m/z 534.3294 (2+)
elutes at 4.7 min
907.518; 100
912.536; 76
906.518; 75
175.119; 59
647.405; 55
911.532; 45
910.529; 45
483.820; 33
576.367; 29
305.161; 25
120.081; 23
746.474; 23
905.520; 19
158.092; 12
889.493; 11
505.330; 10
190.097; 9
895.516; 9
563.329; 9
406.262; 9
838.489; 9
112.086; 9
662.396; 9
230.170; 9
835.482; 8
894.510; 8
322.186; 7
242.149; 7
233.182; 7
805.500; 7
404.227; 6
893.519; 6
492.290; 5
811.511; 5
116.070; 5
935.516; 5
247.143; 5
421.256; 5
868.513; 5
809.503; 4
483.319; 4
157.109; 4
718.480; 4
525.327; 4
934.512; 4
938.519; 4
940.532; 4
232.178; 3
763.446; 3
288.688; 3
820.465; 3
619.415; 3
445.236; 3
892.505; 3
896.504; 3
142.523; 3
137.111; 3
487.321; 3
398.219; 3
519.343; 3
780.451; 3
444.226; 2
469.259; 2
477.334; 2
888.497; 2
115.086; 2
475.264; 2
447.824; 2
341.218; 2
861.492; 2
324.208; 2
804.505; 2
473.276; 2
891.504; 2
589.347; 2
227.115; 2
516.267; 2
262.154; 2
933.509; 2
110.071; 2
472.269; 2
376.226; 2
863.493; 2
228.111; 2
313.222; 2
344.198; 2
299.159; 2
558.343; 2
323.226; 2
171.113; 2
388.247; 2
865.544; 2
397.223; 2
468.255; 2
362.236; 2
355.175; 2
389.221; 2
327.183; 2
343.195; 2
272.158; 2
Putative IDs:
#1 (tmtpro)-ISAAVFR | low, 60%
Explained peaks:
| m/z | ion |
|---|---|
| 112.086 | imm(R-NH3) |
| 120.081 | imm(F) |
| 157.109 | y1-H2O |
| 158.092 | y1-NH3 |
| 175.119 | y1 |
| 242.149 | int AAV |
| 305.161 | y2-NH3 |
| 322.186 | y2 |
| 404.227 | y3-NH3 |
| 421.256 | y3 |
| 475.264 | y4-NH3 |
| 477.334 | a2 |
| 487.321 | b2-H2O |
| 492.290 | y4 |
| 505.330 | b2 |
| 525.327 | p-H2O²⁺ |
| 563.329 | y5 |
| 576.367 | b3 |
| 647.405 | b4 |
| 718.480 | a5 |
| 746.474 | b5 |

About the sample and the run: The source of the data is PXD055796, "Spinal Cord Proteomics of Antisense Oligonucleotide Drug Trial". This sample is of Homo sapiens origin. The sample: run type: fraction series; material: spinal cord tissue; extract: high-pH reversed-phase peptide fraction; fraction: 06. Proteolysis: trypsin. Spectra were acquired by HCD fragmentation; the instrument was Orbitrap Astral.